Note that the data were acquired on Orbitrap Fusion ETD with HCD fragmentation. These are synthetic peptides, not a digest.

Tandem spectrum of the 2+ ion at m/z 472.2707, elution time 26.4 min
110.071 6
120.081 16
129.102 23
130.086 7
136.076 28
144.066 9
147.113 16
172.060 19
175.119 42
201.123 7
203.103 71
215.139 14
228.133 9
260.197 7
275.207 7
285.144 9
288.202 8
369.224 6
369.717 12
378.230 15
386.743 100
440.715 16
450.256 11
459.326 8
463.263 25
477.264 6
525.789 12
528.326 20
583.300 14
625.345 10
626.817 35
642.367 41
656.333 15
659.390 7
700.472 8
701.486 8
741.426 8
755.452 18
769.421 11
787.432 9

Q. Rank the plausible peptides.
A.
  [Acetyl]-ELNTRLR [very likely]

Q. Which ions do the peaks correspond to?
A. {"175.119": "y1", "288.202": "y2", "659.390": "y5", "386.743": "y6++", "172.060": "b1", "285.144": "b2", "656.333": "b5", "769.421": "b6", "528.326": "y4-NH3", "642.367": "y5-NH3", "755.452": "y6-NH3", "378.230": "y6-NH3++", "144.066": "a1", "741.426": "a6", "463.263": "precursor-H2O++", "228.133": "internal LN"}

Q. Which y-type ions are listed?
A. y1, y2, y5 and y6.

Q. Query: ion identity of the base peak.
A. The peak at m/z 386.743 belongs to y6++, i.e. the last 6 residues (LNTRLR), charge 2+.

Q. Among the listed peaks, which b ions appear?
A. b1, b2, b5 and b6.